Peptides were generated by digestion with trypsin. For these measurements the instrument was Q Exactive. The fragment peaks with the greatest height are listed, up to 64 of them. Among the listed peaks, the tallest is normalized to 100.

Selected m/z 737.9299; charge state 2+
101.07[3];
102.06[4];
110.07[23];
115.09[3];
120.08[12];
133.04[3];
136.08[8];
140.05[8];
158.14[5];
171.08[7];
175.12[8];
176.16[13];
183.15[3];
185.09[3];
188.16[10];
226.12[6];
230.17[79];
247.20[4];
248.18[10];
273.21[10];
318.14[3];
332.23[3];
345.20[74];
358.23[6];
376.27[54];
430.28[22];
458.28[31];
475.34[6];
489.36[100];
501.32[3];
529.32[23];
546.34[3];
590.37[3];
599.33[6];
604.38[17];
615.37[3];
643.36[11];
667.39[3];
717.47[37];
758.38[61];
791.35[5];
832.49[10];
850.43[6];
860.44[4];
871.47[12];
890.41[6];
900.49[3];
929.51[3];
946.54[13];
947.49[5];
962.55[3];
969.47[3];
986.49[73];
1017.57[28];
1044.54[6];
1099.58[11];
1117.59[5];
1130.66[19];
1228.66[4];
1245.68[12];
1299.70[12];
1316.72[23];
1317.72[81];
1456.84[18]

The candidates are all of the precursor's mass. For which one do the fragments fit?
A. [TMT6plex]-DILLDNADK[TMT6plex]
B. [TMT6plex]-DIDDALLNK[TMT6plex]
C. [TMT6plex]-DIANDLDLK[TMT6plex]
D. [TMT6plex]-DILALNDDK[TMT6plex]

Answer: C, [TMT6plex]-DIANDLDLK[TMT6plex]. How many b and y ions does each candidate match? 6 for A, 6 for B, 16 for C and 6 for D.

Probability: 99%
Peak annotations: 230.17 -> whole tag, 345.20 -> b1, 376.27 -> y1, 430.28 -> a2, 458.28 -> b2, 489.36 -> y2, 501.32 -> a3, 529.32 -> b3, 604.38 -> y3, 615.37 -> a4, 643.36 -> b4, 717.47 -> y4, 758.38 -> b5, 832.49 -> y5, 871.47 -> b6, 929.51 -> y6-NH3, 946.54 -> y6, 969.47 -> b7-NH3, 986.49 -> b7, 1017.57 -> y7, 1099.58 -> b8, 1130.66 -> y8